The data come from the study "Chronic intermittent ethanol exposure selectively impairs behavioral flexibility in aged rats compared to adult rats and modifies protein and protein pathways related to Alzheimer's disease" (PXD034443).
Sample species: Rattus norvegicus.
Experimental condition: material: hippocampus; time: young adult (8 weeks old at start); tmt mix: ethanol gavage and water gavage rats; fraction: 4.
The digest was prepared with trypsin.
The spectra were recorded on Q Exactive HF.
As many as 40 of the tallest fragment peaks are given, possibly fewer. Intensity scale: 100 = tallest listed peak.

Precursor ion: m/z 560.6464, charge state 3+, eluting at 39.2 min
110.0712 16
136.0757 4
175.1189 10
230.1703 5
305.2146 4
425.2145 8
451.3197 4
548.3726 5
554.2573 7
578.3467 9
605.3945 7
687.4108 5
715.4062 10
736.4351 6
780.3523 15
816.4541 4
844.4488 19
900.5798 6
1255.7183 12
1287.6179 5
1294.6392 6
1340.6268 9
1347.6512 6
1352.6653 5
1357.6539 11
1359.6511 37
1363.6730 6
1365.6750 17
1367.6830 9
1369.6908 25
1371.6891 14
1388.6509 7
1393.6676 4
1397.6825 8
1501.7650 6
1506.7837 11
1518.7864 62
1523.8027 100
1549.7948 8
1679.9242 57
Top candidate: (tmtpro)-YK(tmtpro)PEEYSR (likely)
Observed mass: 1678.917 Da
Identified fragments: 136.0757 Y immonium | 175.1189 y1 | 305.2146 whole tag | 425.2145 y3 | 554.2573 y4 | 780.3523 y6 | 900.5798 b2 | 1255.7183 b5 | 1679.9242 prec